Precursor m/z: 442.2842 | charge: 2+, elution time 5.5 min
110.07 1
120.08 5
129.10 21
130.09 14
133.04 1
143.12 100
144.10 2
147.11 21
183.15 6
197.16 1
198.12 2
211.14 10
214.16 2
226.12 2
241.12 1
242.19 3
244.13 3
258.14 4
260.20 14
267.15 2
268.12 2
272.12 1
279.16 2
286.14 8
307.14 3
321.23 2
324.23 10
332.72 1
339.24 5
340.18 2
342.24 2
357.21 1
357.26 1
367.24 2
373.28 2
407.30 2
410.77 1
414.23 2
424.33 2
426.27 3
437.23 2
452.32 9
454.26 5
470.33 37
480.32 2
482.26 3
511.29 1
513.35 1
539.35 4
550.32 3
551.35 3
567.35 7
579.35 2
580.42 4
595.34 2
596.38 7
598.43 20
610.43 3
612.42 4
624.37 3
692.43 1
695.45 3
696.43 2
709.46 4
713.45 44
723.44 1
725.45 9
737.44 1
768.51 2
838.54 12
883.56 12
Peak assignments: 147.11 (y1); 260.20 (y2); 258.14 (b2); 357.21 (b3); 454.26 (b4); 624.37 (b6); 129.10 (y1-18); 130.09 (y1-17); 242.19 (y2-18); 241.12 (b2-17); 437.23 (b4-17); 426.27 (a4); 596.38 (a6); 883.56 (parent)
Sequences that fit:
- KEVPVAIK (highly likely)
Modified residues: none; Molecular formula: C41H74N10O11; Calculated monoisotopic mass: 882.5539 Da; Mass error: -0.0 ppm; Matched intensity: 23%; Bond coverage: 5 of 7; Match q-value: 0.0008; Observed mass: 882.554 Da; Order not shown by the fragments: K1-E2, V5-A6

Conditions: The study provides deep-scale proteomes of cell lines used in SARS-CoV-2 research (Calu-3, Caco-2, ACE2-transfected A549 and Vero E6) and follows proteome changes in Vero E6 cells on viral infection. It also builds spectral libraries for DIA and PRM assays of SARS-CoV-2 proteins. The digest was prepared with trypsin. The experiment used Orbitrap Fusion Lumos as its mass spectrometer.